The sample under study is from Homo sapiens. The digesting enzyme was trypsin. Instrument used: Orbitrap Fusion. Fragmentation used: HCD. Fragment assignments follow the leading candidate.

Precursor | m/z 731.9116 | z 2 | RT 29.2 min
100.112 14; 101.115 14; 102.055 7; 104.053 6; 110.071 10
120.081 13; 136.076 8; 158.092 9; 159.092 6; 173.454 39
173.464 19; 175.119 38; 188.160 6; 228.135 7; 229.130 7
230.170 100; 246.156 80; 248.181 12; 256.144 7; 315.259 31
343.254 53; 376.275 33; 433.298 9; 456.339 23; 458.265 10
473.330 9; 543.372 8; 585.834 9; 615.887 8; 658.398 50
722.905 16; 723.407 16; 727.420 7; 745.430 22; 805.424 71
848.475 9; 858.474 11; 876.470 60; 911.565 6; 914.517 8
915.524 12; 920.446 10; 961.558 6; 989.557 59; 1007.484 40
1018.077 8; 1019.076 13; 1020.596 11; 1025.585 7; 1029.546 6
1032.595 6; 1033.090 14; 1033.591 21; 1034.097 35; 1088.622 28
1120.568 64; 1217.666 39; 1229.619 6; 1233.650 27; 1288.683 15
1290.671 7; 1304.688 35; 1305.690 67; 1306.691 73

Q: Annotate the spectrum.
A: 175.119 y(1) +R | 246.156 y(2) +A | 805.424 y(7) | 920.446 y(8) +D | 1007.484 y(9) +S | 1120.568 y(10) +L | 343.254 b(1) +[TMT6plex]-L | 456.339 b(2) +L | 543.372 b(3) +S | 658.398 b(4) +D | 745.430 b(5) +S | 876.470 b(6) +M | 989.557 b(7) +L | 1088.622 b(8) +V | 1217.666 b(9) +E | 158.092 y(1)-NH3 | 229.130 y(2)-NH3 | 727.420 b(5)-H2O | 315.259 a(1) | 848.475 a(6) | 961.558 a(7) | 722.905 precursor-H2O++ | 102.055 E immonium | 104.053 M immonium | 230.170 whole tag | 723.407 precursor-H2O++ M+1

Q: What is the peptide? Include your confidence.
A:
#1 [TMT6plex]-LLSDSMLVEAR - near certain, 99%

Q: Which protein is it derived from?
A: Histone deacetylase 11 (HDAC11, Q96DB2), residues 54 to 64.

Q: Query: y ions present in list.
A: y1, y2, y7, y8, y9 and y10.

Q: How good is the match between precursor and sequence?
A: That is an error of +1.5 ppm, since the calculated m/z is 731.9105.